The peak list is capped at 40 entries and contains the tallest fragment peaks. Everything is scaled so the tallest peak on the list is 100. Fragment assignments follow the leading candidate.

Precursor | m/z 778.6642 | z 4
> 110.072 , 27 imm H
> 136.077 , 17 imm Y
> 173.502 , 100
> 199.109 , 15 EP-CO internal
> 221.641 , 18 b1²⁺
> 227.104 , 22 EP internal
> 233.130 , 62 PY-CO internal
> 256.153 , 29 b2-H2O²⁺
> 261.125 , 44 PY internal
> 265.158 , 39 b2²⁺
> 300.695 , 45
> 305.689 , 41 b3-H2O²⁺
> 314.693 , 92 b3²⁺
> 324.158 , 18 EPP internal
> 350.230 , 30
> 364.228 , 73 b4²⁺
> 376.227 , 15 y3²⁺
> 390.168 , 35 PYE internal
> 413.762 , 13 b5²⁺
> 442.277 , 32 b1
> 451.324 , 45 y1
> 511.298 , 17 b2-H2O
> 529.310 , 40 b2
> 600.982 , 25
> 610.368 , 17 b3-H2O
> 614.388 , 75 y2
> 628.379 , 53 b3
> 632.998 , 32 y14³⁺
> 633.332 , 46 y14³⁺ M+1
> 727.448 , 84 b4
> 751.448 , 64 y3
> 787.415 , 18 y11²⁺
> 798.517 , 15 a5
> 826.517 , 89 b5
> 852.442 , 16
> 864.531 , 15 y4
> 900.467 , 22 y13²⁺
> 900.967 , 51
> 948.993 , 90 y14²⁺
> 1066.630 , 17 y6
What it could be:
#1 (+304.21)-HSVVVPYEPPEAGSEYTTIHYK(+304.21) (prob. 0.99)
Modifications: a TMTpro tag on the N-terminus and a TMTpro tag on K22
Formula: C131[13C]14H217N29[15N]4O42
Calculated monoisotopic mass: 3110.6210 Da
Mass error: +2.2 ppm
Matched intensity: 83%
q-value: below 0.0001
Residues the ladder does not order: P6-E8, P10-E11, A12-Y16

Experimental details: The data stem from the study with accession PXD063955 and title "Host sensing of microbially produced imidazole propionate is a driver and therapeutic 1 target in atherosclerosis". Organism(s): Mus musculus. The study tests whether the microbial metabolite imidazole propionate (ImP) drives atherosclerosis through the imidazoline-1 receptor in myeloid cells. Mouse bone marrow-derived macrophages and embryonic fibroblasts were treated in vitro with or without ImP (10 µM), with or without the receptor antagonist AGN192403, for 3 h, then analysed by proteomics and phosphoproteomics. The proteins underwent trypsin digestion. Fragmentation by HCD; spectra measured on Orbitrap Fusion.